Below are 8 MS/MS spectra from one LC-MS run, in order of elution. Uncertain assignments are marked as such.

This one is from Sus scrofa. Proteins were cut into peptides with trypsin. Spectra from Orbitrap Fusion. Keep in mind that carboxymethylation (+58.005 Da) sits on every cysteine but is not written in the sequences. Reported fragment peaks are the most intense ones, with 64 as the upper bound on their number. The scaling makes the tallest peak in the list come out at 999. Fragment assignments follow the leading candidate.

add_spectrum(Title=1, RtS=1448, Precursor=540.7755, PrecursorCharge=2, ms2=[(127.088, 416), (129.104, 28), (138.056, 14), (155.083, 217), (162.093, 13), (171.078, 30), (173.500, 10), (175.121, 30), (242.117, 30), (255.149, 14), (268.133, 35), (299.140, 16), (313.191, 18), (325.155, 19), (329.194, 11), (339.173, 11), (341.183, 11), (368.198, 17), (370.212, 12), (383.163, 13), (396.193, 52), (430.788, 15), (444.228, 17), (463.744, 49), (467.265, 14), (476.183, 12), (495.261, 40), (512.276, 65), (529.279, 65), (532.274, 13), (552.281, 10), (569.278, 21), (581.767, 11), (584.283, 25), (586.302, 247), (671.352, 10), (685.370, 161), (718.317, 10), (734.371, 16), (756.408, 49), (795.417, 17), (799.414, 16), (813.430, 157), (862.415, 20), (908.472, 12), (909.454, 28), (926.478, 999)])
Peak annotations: 175.121 y(1) +R, 329.194 y(3) +GP, 529.279 y(5) +P(+15.99)S, 586.302 y(6) +G, 685.370 y(7) +V, 756.408 y(8) +A, 813.430 y(9) +G, 926.478 y(10) +P(+15.99), 463.744 y(10)++, 155.083 b(2) +GP, 268.133 b(3) +P(+15.99), 325.155 b(4) +G, 396.193 b(5) +A, 495.261 b(6) +V, 552.281 b(7) +G, 255.149 y(2)-NH3, 569.278 y(6)-NH3, 795.417 y(9)-H2O, 908.472 y(10)-H2O, 909.454 y(10)-NH3, 127.088 a(2), 368.198 a(5), 467.265 a(6), 171.078 int P(+15.99)G, 242.117 int P(+15.99)GA, 341.183 int P(+15.99)GAV
Assignment: GPP(+15.99)GAVGP(+15.99)SGPR, probability 75%

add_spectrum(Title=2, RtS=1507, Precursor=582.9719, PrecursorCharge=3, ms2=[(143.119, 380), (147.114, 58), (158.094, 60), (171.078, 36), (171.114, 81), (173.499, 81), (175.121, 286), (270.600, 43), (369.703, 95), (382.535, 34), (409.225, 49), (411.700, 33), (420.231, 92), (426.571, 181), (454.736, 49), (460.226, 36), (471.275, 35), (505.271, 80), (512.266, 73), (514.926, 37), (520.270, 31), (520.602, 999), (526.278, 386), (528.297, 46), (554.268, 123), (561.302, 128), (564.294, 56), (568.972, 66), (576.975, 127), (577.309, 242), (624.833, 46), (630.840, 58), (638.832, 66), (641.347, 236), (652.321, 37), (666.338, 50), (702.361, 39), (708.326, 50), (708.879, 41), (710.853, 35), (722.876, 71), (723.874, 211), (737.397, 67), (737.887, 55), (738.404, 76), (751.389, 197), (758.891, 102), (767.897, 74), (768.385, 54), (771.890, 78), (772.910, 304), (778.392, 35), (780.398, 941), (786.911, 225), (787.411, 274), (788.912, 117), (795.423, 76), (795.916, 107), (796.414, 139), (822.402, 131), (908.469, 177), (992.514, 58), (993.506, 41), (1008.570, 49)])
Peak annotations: 175.121 y(1) +R, 471.275 y(5), 528.297 y(6) +G, 641.347 y(7) +P(+15.99), 738.404 y(8) +P, 369.703 y(8)++, 795.423 y(9) +G, 908.469 y(10) +P(+15.99), 454.736 y(10)++, 561.302 y(12)++ +GR, 788.912 y(16)++, 526.278 y(16)+++, 171.114 b(2) +GL, 420.231 b(8)++, 505.271 b(10)++ +P(+15.99)G, 638.832 b(13)++ +PP(+15.99)G, 722.876 b(15)++ +PA, 751.389 b(16)++ +G, 786.911 b(17)++ +A, 158.094 y(1)-NH3, 778.392 y(9)-NH3, 630.840 y(13)-NH3++, 723.874 y(15)-NH3++, 780.398 y(16)-NH3++, 666.338 b(7)-NH3, 992.514 b(10)-NH3, 143.119 a(2), 576.975 p-H2O+++, 577.309 p-NH3+++, 171.078 int P(+15.99)G, 787.411 b(17)++ isotope
Assignment: GLP(+15.99)GERGRP(+15.99)GPP(+15.99)GPAGAR, probability 70%

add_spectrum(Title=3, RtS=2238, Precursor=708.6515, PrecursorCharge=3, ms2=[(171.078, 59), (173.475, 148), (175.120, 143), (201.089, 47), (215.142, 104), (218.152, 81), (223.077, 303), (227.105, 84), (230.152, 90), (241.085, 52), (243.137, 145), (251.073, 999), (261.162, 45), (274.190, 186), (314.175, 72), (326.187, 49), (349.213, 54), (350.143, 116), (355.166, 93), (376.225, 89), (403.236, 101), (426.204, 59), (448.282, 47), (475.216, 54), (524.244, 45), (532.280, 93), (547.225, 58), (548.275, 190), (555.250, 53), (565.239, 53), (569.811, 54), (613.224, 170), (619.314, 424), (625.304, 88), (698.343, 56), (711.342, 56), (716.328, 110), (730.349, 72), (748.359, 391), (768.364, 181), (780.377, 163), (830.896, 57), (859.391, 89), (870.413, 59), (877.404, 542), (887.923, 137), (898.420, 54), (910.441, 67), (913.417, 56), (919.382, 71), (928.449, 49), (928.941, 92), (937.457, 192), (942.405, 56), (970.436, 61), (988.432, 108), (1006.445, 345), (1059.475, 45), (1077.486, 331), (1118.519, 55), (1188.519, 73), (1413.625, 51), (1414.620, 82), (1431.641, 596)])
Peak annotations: 175.120 y(1) +R, 274.190 y(2) +V, 403.236 y(3) +E, 532.280 y(4) +E, 619.314 y(5) +S, 748.359 y(6) +E, 877.404 y(7) +E, 1006.445 y(8) +E, 1077.486 y(9) +A, 1431.641 y(12) +PEQ, 716.328 y(12)++, 780.377 y(13)++ +K, 830.896 y(14)++ +T, 887.923 y(15)++ +N, 937.457 y(16)++ +V, 625.304 y(16)+++, 251.073 b(2) +SM(+31.99), 350.143 b(3) +V, 565.239 b(5) +NT, 524.244 b(9)++, 1118.519 b(10) +A, 730.349 y(6)-H2O, 859.391 y(7)-H2O, 988.432 y(8)-H2O, 1059.475 y(9)-H2O, 1188.519 y(10)-NH3, 1413.625 y(12)-H2O, 1414.620 y(12)-NH3, 928.449 y(16)-H2O++, 928.941 y(16)-NH3++, 547.225 b(5)-H2O, 223.077 a(2), 201.089 int AE, 227.105 int PE, 230.152 int TK, 355.166 int PEQ, 426.204 int PEQA, 555.250 int PEQAE
Assignment: SM(+31.99)VNTKPEQAEEESEEVR, probability 85%
Monoisotopic mass: 2122.9325 Da
Error: +0.1 ppm
Bonds covered: 14 of 17
From protein: Hsp90 co-chaperone Cdc37 (CDC37, A0A8D0TK45)
Protein positions: 129-146

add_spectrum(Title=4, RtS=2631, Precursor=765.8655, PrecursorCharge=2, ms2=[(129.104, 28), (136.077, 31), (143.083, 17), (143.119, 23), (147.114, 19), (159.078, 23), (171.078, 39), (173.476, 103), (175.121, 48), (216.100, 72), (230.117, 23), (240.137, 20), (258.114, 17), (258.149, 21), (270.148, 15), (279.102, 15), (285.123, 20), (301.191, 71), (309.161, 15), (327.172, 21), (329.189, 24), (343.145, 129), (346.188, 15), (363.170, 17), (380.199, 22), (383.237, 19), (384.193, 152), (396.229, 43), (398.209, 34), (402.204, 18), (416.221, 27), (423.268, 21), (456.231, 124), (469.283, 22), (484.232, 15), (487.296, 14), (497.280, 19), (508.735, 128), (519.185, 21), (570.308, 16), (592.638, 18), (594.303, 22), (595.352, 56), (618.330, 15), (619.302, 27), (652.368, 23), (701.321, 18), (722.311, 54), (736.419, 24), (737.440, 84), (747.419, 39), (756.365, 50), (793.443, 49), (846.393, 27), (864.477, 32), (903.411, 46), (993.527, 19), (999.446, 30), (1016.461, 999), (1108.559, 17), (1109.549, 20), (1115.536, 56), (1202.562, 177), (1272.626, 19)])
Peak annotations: 175.121 y(1) +R, 846.393 y(8), 903.411 y(9) +G, 1016.461 y(10) +P(+15.99), 508.735 y(10)++, 1115.536 y(11) +V, 1202.562 y(12) +S, 159.078 b(2) +SA, 216.100 b(3) +G, 329.189 b(4) +I, 416.221 b(5) +S, 999.446 y(10)-NH3, 398.209 b(5)-H2O, 497.280 b(6)-H2O, 301.191 a(4), 143.083 int P(+15.99)G-CO, 171.078 int P(+15.99)G, 240.137 int GIS-H2O, 258.114 int SGP(+15.99), 258.149 int GIS, 270.148 int VP(+15.99)G
Assignment: SAGISVP(+15.99)GP(+15.99)M(+15.99)GPSGP(+15.99)R, probability 20%; SAGISVP(+15.99)GPM(+15.99)GP(+15.99)SGP(+15.99)R, probability 20%; SAGISVP(+15.99)GP(+15.99)M(+15.99)GP(+15.99)SGPR, probability 20%; SAGISVP(+15.99)GP(+15.99)MGP(+15.99)SGP(+15.99)R, probability 5%
Same sequence; the site is what is uncertain.

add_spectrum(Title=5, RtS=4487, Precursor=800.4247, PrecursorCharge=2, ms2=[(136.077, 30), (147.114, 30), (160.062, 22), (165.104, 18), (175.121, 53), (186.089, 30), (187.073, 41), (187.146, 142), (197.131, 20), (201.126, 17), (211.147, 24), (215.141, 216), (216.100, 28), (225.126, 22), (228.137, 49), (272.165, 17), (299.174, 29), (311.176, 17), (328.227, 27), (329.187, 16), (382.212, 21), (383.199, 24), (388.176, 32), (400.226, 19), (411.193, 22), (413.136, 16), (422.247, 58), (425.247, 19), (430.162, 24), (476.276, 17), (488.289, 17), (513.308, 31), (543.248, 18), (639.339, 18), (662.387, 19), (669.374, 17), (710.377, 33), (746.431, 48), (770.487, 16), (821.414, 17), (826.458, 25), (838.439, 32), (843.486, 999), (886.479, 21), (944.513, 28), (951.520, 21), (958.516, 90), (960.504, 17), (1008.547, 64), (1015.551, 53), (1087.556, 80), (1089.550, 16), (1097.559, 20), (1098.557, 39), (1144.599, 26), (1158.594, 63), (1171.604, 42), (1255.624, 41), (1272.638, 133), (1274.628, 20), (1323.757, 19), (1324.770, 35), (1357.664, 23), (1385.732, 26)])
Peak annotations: 175.121 y(1) +R, 746.431 y(6), 843.486 y(7) +P, 422.247 y(7)++, 958.516 y(8) +D, 1087.556 y(9) +E, 1158.594 y(10) +A, 1272.638 y(11) +N, 1385.732 y(12) +I, 215.141 b(2) +TL, 328.227 b(3) +I, 513.308 b(5) +NA, 826.458 y(7)-NH3, 197.131 b(2)-H2O, 425.247 b(4)-NH3, 187.146 a(2), 186.089 int NA, 228.137 int IN, 299.174 int INA, 430.162 int NAED, 669.374 int PP(+15.99)M(+15.99)IVV
Assignment: TLINAEDPP(+15.99)M(+15.99)IVVR, probability 70%

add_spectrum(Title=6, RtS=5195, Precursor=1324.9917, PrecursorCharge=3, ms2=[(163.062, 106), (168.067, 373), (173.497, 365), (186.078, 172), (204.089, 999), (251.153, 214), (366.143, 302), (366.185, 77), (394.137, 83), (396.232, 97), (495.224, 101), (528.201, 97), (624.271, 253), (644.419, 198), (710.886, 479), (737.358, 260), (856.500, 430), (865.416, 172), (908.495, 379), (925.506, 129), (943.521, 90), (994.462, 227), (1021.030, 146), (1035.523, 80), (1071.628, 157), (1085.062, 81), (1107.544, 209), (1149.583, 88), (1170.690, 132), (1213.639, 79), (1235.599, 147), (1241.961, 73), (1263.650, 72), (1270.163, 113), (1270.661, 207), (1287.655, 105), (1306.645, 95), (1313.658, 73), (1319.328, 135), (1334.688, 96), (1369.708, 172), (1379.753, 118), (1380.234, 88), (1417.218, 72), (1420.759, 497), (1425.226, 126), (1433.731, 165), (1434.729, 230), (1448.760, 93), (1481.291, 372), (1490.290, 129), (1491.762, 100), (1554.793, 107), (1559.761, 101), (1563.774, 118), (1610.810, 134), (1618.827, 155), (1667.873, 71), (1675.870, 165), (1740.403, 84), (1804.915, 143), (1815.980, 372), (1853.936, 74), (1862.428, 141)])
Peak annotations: 644.419 y(6), 856.500 y(8) +PD, 1071.628 y(10) +SK, 1170.690 y(11) +V, 1448.760 y(13) +M(+31.99)D, 1563.774 y(14) +D, 1804.915 y(16) +QI, 1021.030 y(18)++ +HV, 1085.062 y(19)++ +Q, 1149.583 y(20)++ +E, 1270.163 y(22)++ +IQ, 1369.708 y(24)++ +AQ, 1433.731 y(25)++ +Q, 1490.290 y(26)++ +L, 1554.793 y(27)++ +E, 1618.827 y(28)++ +Q, 251.153 b(2) +LH, 366.185 b(3) +D, 495.224 b(4) +E, 624.271 b(5) +E, 737.358 b(6) +I, 865.416 b(7) +Q, 994.462 b(8) +E, 1107.544 b(9) +L, 1235.599 b(10) +Q, 1306.645 b(11) +A, 1675.870 b(14) +QIQ, 1035.523 b(17)++ +EQH, 1425.226 y(25)-NH3++, 1481.291 y(26)-H2O++, 1319.328 p-NH3+++, 1270.661 y(22)++ isotope
Assignment: LHDEEIQELQAQIQEQHVQIDM(+31.99)DVSKPDLTAALR, probability 90%
Monoisotopic mass: 3971.9535 Da
Error: -0.1 ppm
Bonds covered: 22 of 33

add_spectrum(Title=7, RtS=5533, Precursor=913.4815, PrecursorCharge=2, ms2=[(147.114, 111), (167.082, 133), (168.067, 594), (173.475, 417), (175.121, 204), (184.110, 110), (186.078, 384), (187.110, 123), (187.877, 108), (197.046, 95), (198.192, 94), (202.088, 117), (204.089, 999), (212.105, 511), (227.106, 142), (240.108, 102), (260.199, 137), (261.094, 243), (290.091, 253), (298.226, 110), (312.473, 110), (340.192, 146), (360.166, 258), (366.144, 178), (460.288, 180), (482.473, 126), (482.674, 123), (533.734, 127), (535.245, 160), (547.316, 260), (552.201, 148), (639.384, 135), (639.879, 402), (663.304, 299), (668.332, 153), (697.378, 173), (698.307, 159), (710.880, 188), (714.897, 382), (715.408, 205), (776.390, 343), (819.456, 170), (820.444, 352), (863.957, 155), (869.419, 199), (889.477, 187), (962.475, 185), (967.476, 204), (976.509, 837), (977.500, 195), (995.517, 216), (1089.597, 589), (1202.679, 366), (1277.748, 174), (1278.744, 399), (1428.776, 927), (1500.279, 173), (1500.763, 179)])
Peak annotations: 147.114 y(1) +K, 535.245 y(5), 663.304 y(6) +Q, 776.390 y(7) +L, 889.477 y(8) +L, 976.509 y(9) +S, 1089.597 y(10) +L, 1202.679 y(11) +L, 1428.776 y(13) +PE, 714.897 y(13)++, 820.444 y(15)++ +PN, 863.957 y(16)++ +S, 187.110 b(2) +VS, 340.192 int PEL
Assignment: VSPNPELLSLLQN(+0.98)SEGK, probability 90%
Monoisotopic mass: 1824.9469 Da
Error: +0.8 ppm
Bonds covered: 11 of 16
From protein: Synaptopodin-2 (SYNPO2, A0A4X1V8J5)
Protein positions: 701-717

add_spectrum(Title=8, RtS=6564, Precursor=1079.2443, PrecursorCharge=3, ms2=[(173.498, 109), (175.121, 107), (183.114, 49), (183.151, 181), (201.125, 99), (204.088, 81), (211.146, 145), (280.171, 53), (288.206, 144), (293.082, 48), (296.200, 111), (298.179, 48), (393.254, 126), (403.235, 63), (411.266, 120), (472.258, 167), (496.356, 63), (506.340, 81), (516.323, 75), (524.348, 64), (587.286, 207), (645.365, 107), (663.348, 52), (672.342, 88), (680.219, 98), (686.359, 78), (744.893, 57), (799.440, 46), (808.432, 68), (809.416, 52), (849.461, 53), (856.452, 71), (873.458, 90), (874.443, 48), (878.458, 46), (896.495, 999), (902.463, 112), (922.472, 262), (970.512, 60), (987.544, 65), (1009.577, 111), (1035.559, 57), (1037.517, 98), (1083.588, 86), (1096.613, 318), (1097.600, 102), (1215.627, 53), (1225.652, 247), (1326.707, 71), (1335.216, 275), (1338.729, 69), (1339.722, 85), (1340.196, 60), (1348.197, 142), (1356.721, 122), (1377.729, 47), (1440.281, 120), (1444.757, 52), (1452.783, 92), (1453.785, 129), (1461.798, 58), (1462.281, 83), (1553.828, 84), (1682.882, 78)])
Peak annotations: 472.258 y(4), 587.286 y(5) +D, 686.359 y(6) +V, 799.440 y(7) +L, 896.495 y(8) +P, 1009.577 y(9) +L, 1096.613 y(10) +S, 1225.652 y(11) +E, 1338.729 y(12) +L, 1452.783 y(13) +N, 1553.828 y(14) +T, 1682.882 y(15) +E, 1356.721 y(24)++, 1461.798 y(26)++ +PL, 201.125 b(2) +IS, 411.266 b(4) +LP, 524.348 b(5) +L, 1348.197 y(24)-NH3++, 183.114 b(2)-H2O, 296.200 b(3)-H2O, 393.254 b(4)-H2O, 506.340 b(5)-H2O, 496.356 a(5), 183.151 int LP-CO, 211.146 int LP, 280.171 int SLP-H2O, 298.179 int SLP, 1339.722 y(12) isotope, 1453.785 y(13) isotope
Assignment: ISLPLPNFSSLNLR(+0.98)ETNLESLPLVDTHSK, probability 80%; ISLPLPN(+0.98)FSSLNLRETNLESLPLVDTHSK, probability 10%; ISLPLPNFSSLN(+0.98)LRETNLESLPLVDTHSK, probability 5%
Same sequence; the site is what is uncertain.